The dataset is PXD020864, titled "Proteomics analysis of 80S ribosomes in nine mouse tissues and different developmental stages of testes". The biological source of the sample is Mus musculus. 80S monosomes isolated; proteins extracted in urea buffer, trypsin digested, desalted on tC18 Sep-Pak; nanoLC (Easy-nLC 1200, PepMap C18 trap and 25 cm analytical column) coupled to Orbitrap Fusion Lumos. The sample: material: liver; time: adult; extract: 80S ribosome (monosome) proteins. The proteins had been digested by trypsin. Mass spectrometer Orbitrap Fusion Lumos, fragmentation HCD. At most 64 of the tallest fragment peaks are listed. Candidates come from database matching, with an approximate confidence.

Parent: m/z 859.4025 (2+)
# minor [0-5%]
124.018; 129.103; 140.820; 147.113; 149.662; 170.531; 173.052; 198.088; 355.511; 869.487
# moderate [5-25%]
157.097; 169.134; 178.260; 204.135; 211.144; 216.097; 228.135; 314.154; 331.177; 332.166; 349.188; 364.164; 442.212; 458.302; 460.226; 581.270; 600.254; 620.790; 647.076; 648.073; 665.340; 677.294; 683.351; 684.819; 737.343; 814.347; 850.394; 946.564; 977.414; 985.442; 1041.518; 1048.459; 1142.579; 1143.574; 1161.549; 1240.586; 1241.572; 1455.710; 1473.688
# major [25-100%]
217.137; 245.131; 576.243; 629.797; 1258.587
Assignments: 147.11 [y1], 204.14 [y2], 364.16 [y3], 576.24 [y5], 677.29 [y6], 814.35 [y7], 977.41 [y8], 1048.46 [y9], 1161.55 [y10], 581.27 [y10++], 1258.59 [y11], 629.80 [y11++], 1473.69 [y13], 737.34 [y13++], 245.13 [b2], 332.17 [b3], 460.23 [b4], 1041.52 [b9], 1142.58 [b10], 129.10 [y1-H2O], 1240.59 [y11-H2O], 1241.57 [y11-NH3], 620.79 [y11-H2O++], 684.82 [y12-H2O++], 314.15 [b3-H2O], 442.21 [b4-H2O], 217.14 [a2], 850.39 [parent-H2O++], 198.09 [int SQ-H2O], 211.14 [int PL], 216.10 [int SQ], 683.35 [int PLAYHT], 1143.57 [b10 M+1]
Peptide: LMSQPLAYHTPDC(+57.02)GK
ID confidence: 99%
Other candidates: none in contention
Modifications: carbamidomethylation on C13
Molecular formula: C74H116N20O23S2
Calculated mass: 1716.7964 Da
Precursor mass error: -3.4 ppm
Matched intensity: 79%
Observed mass: 1716.790 Da
Order taken from the database: L1-M2, P11-D12